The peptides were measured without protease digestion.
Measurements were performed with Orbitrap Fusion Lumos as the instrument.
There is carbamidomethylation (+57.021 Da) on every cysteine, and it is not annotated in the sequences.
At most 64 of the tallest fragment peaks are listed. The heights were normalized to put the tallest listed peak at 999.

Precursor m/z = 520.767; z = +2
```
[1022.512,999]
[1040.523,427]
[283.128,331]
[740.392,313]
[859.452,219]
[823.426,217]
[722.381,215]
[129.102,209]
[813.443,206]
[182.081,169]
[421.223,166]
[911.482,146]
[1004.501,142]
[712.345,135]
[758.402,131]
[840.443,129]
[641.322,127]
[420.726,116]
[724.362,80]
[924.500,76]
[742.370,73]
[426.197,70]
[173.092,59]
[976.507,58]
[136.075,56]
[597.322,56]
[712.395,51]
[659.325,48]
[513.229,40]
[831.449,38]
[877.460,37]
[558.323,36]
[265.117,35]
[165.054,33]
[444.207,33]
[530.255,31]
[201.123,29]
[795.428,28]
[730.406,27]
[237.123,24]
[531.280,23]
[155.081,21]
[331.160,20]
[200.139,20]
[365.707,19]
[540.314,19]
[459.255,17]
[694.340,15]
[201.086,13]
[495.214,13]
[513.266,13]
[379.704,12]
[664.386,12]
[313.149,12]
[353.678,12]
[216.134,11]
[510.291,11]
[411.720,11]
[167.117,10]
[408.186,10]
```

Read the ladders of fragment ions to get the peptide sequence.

Neutral mass 1039.519 Da (precursor m/z 520.767, 2+).

y ions read from the C-terminal end; the starting point is water plus a proton (19.018):
y1 182.081: +163.063 = Y
y2 283.128: +101.047 = T
y4 510.291: +227.163 = a mass that would fit K + V
y5 597.322: +87.031 = S
y6 712.345: +115.023 = D
y7 840.443: +128.098 = K
y8 911.482: +71.039 = A
Delta mass, final y ion to intact peptide (MH+): 129.04 = E

From the N-terminus, the b series, with one proton (1.007) as its origin:
b2 201.086: +200.079 = a mass that would fit A + E
b4 444.207: +243.121 = a mass that would fit D + K, or R + S
b? 758.402: +314.195 = a stretch that the mass alone does not identify
b? 859.452: +101.050 = T
The last b ion falls 163.06 short of MH+ minus water, which corresponds to Y

Sequence with mass gaps: EAKDS{227.163}TY.

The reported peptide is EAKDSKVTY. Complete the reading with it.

227.163 = KV (calculated 227.163)
Whole peptide: calculated 1039.519 Da, measured 1039.519.

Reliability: 0.99
Assigned peaks: 1040.523 = precursor; 283.128 = y2; 740.392 = b7-H2O; 859.452 = b8; 182.081 = y1; 421.223 = b8-H2O^2; 911.482 = y8; 712.345 = y6; 758.402 = b7; 840.443 = y7; 641.322 = b6-H2O; 420.726 = y7^2; 426.197 = b4-H2O; 173.092 = a2; 136.075 = immonium Y; 597.322 = y5; 513.229 = b5-H2O; 831.449 = a8; 265.117 = y2-H2O; 444.207 = b4; 201.123 = VT internal; 730.406 = a7; 331.160 = KDS internal; 200.139 = AK internal; 459.255 = KDSK internal; 694.340 = y6-H2O; 201.086 = b2; 379.704 = b7^2; 313.149 = KDS-H2O internal; 216.134 = SK internal; 510.291 = y4; 411.720 = y7-H2O^2